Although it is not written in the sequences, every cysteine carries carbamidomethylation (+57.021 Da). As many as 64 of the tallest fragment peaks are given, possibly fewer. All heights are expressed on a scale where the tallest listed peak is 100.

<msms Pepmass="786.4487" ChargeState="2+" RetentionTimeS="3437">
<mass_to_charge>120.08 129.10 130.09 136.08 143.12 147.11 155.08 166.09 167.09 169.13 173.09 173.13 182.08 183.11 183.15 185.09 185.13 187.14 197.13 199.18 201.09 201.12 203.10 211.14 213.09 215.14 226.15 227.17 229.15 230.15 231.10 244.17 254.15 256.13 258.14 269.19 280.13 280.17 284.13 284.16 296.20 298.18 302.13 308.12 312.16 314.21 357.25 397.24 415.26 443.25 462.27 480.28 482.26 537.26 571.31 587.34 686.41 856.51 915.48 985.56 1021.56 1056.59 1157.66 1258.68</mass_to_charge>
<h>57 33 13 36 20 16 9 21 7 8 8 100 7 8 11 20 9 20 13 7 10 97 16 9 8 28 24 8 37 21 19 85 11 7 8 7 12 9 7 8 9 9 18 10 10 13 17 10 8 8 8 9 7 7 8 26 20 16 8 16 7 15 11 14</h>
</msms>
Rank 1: SLLTTAEAVVTEIPK, near certain, 99%
Formula: C70H122N16O24
Calculated mass: 1570.8818 Da
Backbone bonds with an ion: 10 of 14
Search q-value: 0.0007
Measured neutral mass: 1570.883 Da
Termini: one end was not made by the enzyme
Order not shown by the fragments: S1-L2, A8-V9, T11-E12
Fragment ions:
147.11: y1
244.17: y2
357.25: y3
686.41: y6
856.51: y8
1056.59: y10
1258.68: y12
201.12: b2
314.21: b3
587.34: b6
985.56: b10
129.10: y1-18
130.09: y1-17
226.15: y2-18
183.11: b2-18
296.20: b3-18
397.24: b4-18
173.13: a2
155.08: TA-18 internal
173.09: TA internal
183.15: IP-28 internal
185.09: TT-18 internal
187.14: LT-28 internal
197.13: LT-18 internal
199.18: LL-28 internal
201.09: AE internal
203.10: TT internal
211.14: IP internal
213.09: TE-18 internal
215.14: LT internal
227.17: LL internal
231.10: TE internal
284.13: TAE-18 internal
302.13: TAE internal
443.25: VTEI internal

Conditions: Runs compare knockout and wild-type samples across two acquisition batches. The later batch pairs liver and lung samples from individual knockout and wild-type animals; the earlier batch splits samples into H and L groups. The proteins had been digested by trypsin. Note that fragmentation was by HCD.